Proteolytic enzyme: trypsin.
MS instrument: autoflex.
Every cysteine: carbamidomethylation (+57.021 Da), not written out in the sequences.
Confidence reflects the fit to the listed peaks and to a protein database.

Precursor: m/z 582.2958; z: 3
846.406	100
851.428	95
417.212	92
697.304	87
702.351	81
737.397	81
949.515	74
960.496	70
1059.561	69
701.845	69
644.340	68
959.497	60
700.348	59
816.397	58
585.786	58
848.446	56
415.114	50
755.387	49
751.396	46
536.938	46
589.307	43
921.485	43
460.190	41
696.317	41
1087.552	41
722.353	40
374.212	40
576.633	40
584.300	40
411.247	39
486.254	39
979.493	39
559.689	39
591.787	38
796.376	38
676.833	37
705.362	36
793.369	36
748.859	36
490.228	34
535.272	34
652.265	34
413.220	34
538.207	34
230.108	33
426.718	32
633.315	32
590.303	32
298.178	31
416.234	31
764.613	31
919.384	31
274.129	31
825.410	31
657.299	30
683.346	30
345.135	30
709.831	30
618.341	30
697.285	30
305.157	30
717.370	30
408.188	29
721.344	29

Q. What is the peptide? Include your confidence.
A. ITQDSLQLEQFSHAK
Conf.: very strong, 99%
Close rivals: none found

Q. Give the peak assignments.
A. y_7 (846.41) | y_12(2+)+i (702.35) | y_8+i (960.50) | y_12(2+) (701.85) | y_11(2+) (644.34) | y_8 (959.50) | y_6-NH3 (700.35) | y_14(2+) (816.40) | y_5 (589.31) | y_9 (1087.55) | prec-NH3(3+) (576.63) | y_9-H2O(2+) (535.27) | y_6 (717.37)

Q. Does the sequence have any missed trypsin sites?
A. Zero missed sites.

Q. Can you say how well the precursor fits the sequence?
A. That is an error of -7.8 ppm, since the calculated m/z is 582.3003.